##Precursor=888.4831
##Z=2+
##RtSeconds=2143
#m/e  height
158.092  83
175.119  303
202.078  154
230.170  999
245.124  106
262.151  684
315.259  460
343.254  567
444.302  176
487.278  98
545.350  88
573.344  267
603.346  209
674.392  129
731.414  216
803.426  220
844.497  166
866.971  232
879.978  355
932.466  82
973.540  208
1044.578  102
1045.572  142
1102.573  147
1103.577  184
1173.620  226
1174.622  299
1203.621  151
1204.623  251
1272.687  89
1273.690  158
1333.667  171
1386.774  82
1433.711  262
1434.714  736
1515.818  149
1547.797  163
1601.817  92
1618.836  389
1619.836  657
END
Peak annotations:
158.092 → y1-NH3
175.119 → y1
230.170 → whole tag
245.124 → y2-NH3
262.151 → y2
315.259 → a1
343.254 → b1
444.302 → b2
545.350 → a3
573.344 → b3
603.346 → y5
674.392 → b4
731.414 → b5
803.426 → y7
844.497 → b6
932.466 → y8
973.540 → b7
1044.578 → b8
1102.573 → y10
1103.577 → y10 M+1
1173.620 → b9
1174.622 → b9 M+1
1203.621 → y11
1272.687 → b10
1433.711 → y13
Candidate sequences:
#1 [+229.1629]-ITETGLEAEVLESR (confidence 0.99)
Monoisotopic mass: 1774.9515 Da
Mass error: +0.1 ppm
Share of listed intensity explained: 63%
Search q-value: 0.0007
Observed mass: 1774.952 Da
Residues whose order the peaks leave open: L11-E12

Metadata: Taxonomy: Chryseobacterium sp. P567. Sample details: strain: WX1; material: cells; time: 24 h; medium: doxycycline degradation medium. Protease used: trypsin. MS2 spectra: HCD, acquired on Orbitrap Exploris 480.